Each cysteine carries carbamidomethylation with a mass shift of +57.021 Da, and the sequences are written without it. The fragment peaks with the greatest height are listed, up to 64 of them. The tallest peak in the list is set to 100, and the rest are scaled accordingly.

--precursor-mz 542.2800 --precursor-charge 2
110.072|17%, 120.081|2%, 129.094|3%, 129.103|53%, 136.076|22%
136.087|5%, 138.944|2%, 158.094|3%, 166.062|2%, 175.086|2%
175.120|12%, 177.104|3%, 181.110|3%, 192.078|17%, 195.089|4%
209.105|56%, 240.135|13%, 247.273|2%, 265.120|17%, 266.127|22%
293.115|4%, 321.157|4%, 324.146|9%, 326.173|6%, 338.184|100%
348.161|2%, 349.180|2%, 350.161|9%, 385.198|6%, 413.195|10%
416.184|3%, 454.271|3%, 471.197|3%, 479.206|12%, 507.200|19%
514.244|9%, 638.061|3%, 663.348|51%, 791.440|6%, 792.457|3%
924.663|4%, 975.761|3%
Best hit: YEKPLDYR
Assignment confidence: 0.95
Elemental formula: C50H74N12O15
Mass error: +5.3 ppm
Bond coverage: 4 of 7
Organism: Homo sapiens
Observed mass: 1082.545 Da
Interpreted peaks: 136.076 imm. Y, 158.094 y1-NH3, 175.120 y1, 265.120 a2, 293.115 b2, 321.157 y2-NH3, 326.173 internal PLD, 338.184 y2, 454.271 internal KPLD, 663.348 y5, 791.440 y6

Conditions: Sample from Homo sapiens. Digestion of the proteins employed trypsin. Peptide fragmentation: HCD.